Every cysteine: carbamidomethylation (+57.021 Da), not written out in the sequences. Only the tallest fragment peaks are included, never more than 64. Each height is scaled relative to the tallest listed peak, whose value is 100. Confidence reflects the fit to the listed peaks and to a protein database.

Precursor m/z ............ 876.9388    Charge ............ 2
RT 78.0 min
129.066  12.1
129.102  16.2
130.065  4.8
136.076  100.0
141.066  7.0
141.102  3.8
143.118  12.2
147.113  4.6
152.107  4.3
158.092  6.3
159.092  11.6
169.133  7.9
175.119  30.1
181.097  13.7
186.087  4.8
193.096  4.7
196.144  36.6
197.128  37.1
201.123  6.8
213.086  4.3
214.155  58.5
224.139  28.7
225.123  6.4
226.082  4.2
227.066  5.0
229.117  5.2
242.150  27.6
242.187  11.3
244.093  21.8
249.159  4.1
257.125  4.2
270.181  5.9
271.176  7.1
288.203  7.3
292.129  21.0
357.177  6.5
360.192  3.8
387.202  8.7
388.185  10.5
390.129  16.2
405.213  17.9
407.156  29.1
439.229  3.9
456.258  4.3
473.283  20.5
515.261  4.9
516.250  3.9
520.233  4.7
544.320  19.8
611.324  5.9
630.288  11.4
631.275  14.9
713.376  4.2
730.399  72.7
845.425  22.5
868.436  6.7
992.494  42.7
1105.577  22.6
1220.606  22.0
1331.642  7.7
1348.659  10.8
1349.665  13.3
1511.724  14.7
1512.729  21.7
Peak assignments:
  175.119 y1+ +R
  288.203 y2+ +L
  473.283 y4+ +GQ
  544.320 y5+ +A
  730.399 y6+ +W
  845.425 y7+ +D
  992.494 y8+ +F
  1105.577 y9+ +I
  1220.606 y10+ +D
  1348.659 y11+ +Q
  1511.724 y12+ +Y
  242.150 b2+ +QL
  405.213 b3+ +Y
  158.092 y1-NH3+
  271.176 y2-NH3+
  456.258 y4-NH3+
  713.376 y6-NH3+
  1331.642 y11-NH3+
  224.139 b2-H2O+
  225.123 b2-NH3+
  387.202 b3-H2O+
  388.185 b3-NH3+
  515.261 b4-H2O+
  516.250 b4-NH3+
  630.288 b5-H2O+
  631.275 b5-NH3+
  214.155 a2+
  129.066 internal AG
  186.087 internal GQ
  201.123 internal DI-CO
  229.117 internal DI
  244.093 internal QD
  257.125 internal AGQ
  292.129 internal YQ
  357.177 internal QDI
  407.156 internal YQD
  136.076 Imm-Y
  159.092 Imm-W
  1349.665 y11+ M+1
  1512.729 y12+ M+1
ID: QLYQDIFDWAGQLR (99%)
PTMs: none
Chemical formula: C81H117N21O23
Theoretical neutral mass: 1751.8631 Da
Precursor mass error: -0.0 ppm
Share of listed intensity explained: 77%
Bond coverage: 11 of 13

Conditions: Taxonomy: Escherichia coli. The peptides result from digestion with trypsin. The mass spectrometer used was Q Exactive, with HCD as the fragmentation method.